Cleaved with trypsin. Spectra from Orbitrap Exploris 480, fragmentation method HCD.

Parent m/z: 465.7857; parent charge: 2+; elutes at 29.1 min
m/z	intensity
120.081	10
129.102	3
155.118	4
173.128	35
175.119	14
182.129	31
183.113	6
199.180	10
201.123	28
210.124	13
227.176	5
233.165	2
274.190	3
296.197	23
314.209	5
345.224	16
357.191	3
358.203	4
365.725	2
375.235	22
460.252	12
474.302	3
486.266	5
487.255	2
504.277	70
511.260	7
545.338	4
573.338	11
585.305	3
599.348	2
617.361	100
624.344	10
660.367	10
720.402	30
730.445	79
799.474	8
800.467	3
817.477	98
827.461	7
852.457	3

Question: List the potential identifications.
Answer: {"LSLLETVR": "99%"}

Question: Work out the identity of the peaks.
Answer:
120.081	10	?
129.102	3	?
155.118	4	?
173.128	35	a2+
175.119	14	y1+
182.129	31	?
183.113	6	b2-H2O+
199.180	10	LL-CO internal
201.123	28	b2+
210.124	13	?
227.176	5	LL internal
233.165	2	?
274.190	3	y2+
296.197	23	b3-H2O+
314.209	5	b3+
345.224	16	?
357.191	3	?
358.203	4	?
365.725	2	y6++
375.235	22	y3+
460.252	12	?
474.302	3	?
486.266	5	y4-H2O+
487.255	2	y4-NH3+
504.277	70	y4+
511.260	7	?
545.338	4	?
573.338	11	?
585.305	3	?
599.348	2	y5-H2O+
617.361	100	y5+
624.344	10	?
660.367	10	?
720.402	30	?
730.445	79	y6+
799.474	8	y7-H2O+
800.467	3	?
817.477	98	y7+
827.461	7	?
852.457	3	?